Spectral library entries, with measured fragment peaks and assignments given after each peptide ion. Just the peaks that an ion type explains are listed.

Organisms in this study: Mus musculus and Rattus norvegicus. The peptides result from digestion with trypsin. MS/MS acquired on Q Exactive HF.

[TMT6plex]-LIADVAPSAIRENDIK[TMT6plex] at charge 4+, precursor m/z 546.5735
> 157.0962 : 56 int(PS-CO)
> 167.0804 : 50 int(PS-H2O)
> 169.0959 : 30 int(AP)
> 185.0909 : 48 int(PS)
> 230.1685 : 476 intact tag
> 238.1169 : 50 int(APS-H2O)
> 256.1272 : 60 int(APS)
> 315.2571 : 115 a1
> 343.2518 : 234 b1
> 376.2730 : 307 y1
> 428.3411 : 36 a2
> 456.3356 : 164 b2
> 457.9277 : 133 y10^3
> 489.3569 : 158 y2
> 527.3726 : 97 b3
> 558.8284 : 42 y7^2
> 594.3478 : 129 y8^2
> 637.8629 : 352 y9^2
> 642.3981 : 1000 b4
> 677.3798 : 28 y10-H2O^2
> 677.8799 : 76 y10-NH3^2
> 686.3889 : 856 y10^2
> 713.4728 : 32 a5
> 721.9066 : 61 y11^2
> 741.4655 : 323 b5
> 812.5031 : 101 b6
> 847.4653 : 33 y5
Est. probability: 99%

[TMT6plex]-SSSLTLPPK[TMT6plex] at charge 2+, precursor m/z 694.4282
> 201.1223 : 32 int(SL)
> 230.1686 : 1000 intact tag
> 289.2051 : 67 a1
> 317.2003 : 180 b1
> 376.2376 : 40 a2
> 376.2734 : 493 y1
> 404.2315 : 236 b2
> 463.2683 : 166 a3
> 473.2530 : 40 b3-H2O
> 473.3255 : 382 y2
> 491.2623 : 396 b3
> 570.3777 : 898 y3
> 576.3524 : 197 a4
> 586.3367 : 64 b4-H2O
> 604.3469 : 262 b4
> 677.3991 : 61 a5
> 683.4605 : 134 y4
> 685.4207 : 151 precursor-H2O^2
> 705.3937 : 420 b5
> 784.5076 : 47 y5
> 800.4658 : 210 b6-H2O
> 818.4773 : 541 b6
Est. probability: 99%

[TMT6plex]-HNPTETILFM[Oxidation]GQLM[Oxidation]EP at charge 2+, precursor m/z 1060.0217
> 110.0707 : 61 imm H
> 116.0701 : 97 y1
> 120.0801 : 195 imm F
> 186.0865 : 169 int(GQ)
> 227.1012 : 189 y2-H2O
> 230.1686 : 1000 intact tag
> 249.0889 : 78 int(M[Oxidation]E-CO)
> 259.0727 : 99 int(M[Oxidation]E-H2O)
> 261.1250 : 102 int(LM[Oxidation])
> 277.0837 : 315 int(M[Oxidation]E)
> 295.1087 : 202 int(FM[Oxidation])
> 299.1674 : 62 int(GQL)
> 333.1207 : 89 int(M[Oxidation]GQ)
> 339.2316 : 332 a1
> 367.2265 : 578 b1
> 390.1671 : 189 int(LM[Oxidation]E)
> 392.1459 : 101 y3
> 453.2742 : 339 a2
> 480.1886 : 86 int(FM[Oxidation]GQ)
> 481.2686 : 927 b2
> 568.3151 : 307 b8^2
> 641.8475 : 78 b9^2
> 642.3497 : 100 b9^2 13C
> 679.3685 : 71 b4
> 715.3685 : 96 b10^2
> 743.8805 : 68 b11^2
> 807.9088 : 281 b12^2
> 808.4100 : 743 b5
> 855.9373 : 60 b13-NH3^2
> 864.4498 : 227 b13^2
> 891.4465 : 239 b6-H2O
> 909.4614 : 200 b6
> 1004.5309 : 76 b7-H2O
> 1022.5428 : 484 b7
> 1028.0168 : 69 precursor-CH4SO^2
> 1135.6292 : 664 b8
> 1282.6918 : 332 b9
Est. probability: 99%

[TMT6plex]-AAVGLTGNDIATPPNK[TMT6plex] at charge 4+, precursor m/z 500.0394
> 141.0649 : 36 int(TG-H2O)
> 155.0805 : 72 int(AT-H2O)
> 159.0756 : 48 int(TG)
> 171.1116 : 33 int(AV)
> 172.0704 : 68 int(GN)
> 173.0911 : 39 int(AT)
> 230.0753 : 67 int(ND)
> 230.1686 : 525 intact tag
> 273.1176 : 32 int(TGN)
> 273.2103 : 117 a1
> 287.0966 : 114 int(GND)
> 294.1873 : 260 y3^2
> 301.2053 : 322 b1
> 342.7134 : 843 y4^2
> 344.2470 : 147 a2
> 372.2417 : 573 b2
> 376.2730 : 319 y1
> 388.1431 : 143 int(TGND)
> 443.3148 : 108 a3
> 471.3101 : 360 b3
> 473.2893 : 53 y2-NH3
> 490.3157 : 339 y2
> 528.3311 : 1000 b4
> 587.3679 : 761 y3
> 613.4195 : 116 a5
> 641.4142 : 451 b5
> 684.4199 : 428 y4
> 742.4622 : 122 b6
> 785.4669 : 45 y5
> 799.4835 : 38 b7
> 1028.5540 : 189 b9
Est. probability: 99%

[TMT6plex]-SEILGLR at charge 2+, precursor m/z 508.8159
> 112.0862 : 80 imm R-NH3
> 143.1169 : 196 int(LG-CO)
> 158.0916 : 345 y1-NH3
> 171.1117 : 99 int(LG)
> 175.1180 : 862 y1
> 230.1685 : 635 intact tag
> 271.1758 : 76 y2-NH3
> 289.2054 : 87 a1
> 317.2001 : 390 b1
> 328.1960 : 214 y3-NH3
> 418.2478 : 382 a2
> 441.2787 : 60 y4-NH3
> 446.2417 : 1000 b2
> 531.3312 : 81 a3
> 559.3275 : 394 b3
> 571.3895 : 168 y5
> 672.4100 : 210 b4
> 700.4299 : 73 y6
> 729.4302 : 737 b5
> 814.5199 : 72 a6
> 842.5139 : 192 b6
Est. probability: 98%

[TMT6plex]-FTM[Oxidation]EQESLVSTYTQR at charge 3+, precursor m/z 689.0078
> 120.0800 : 156 imm F
> 136.0748 : 343 imm Y
> 175.1179 : 412 y1
> 230.1688 : 1000 intact tag
> 258.1069 : 138 int(EQ)
> 286.1497 : 91 y2-NH3
> 349.2414 : 138 a1
> 377.2355 : 318 b1
> 387.1948 : 92 y3-NH3
> 460.2765 : 121 b2-H2O
> 478.2839 : 350 b2
> 561.3193 : 108 b3-CH4SO
> 567.2858 : 127 y4
> 625.3184 : 170 b3
> 668.3298 : 151 y5
> 754.3636 : 127 b4
> 755.3628 : 730 y6
> 854.4286 : 511 y7
> 882.4097 : 109 b5
Est. probability: 99%